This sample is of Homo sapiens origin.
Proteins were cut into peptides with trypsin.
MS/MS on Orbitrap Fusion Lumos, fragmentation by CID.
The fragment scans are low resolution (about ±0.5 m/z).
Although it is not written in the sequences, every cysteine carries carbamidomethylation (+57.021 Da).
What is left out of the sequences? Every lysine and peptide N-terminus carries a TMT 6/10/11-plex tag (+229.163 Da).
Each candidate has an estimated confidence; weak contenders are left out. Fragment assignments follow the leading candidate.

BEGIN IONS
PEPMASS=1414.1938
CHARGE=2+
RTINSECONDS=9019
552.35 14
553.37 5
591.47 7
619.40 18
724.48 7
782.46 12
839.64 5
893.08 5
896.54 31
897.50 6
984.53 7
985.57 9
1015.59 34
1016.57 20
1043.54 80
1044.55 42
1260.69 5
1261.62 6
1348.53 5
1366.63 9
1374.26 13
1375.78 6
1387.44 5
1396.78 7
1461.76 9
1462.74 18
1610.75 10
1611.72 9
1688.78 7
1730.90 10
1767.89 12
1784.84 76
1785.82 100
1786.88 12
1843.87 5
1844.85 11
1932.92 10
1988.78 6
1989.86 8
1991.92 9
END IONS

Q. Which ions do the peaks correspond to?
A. 552.35 = y4, 724.48 = y6 +GD, 984.53 = y8 +FL, 1260.69 = y10 +YL, 1461.76 = y12 +SN, 1784.84 = y15 +PPE, 893.08 = y15++, 619.40 = b3 +LFE, 782.46 = b4 +Y, 839.64 = b5 +G, 896.54 = b6 +G, 1043.54 = b7 +F, 1366.63 = b10 +PPE, 1730.90 = b13 +SNY, 1843.87 = b14 +L, 1767.89 = y15-NH3, 591.47 = a3, 1015.59 = a7, 553.37 = y4 iso1, 897.50 = b6 iso1, 1044.55 = b7 iso1, 1785.82 = y15 iso1

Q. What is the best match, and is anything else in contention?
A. LFEYGGFPPESNYLFLGDYVDR
How sure: confident, 99%

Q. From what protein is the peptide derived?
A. Serine/threonine-protein phosphatase PP1-alpha catalytic subunit (PPP1CA, P62136), residues 75 to 96; the same sequence is also encoded elsewhere (other genes: 1).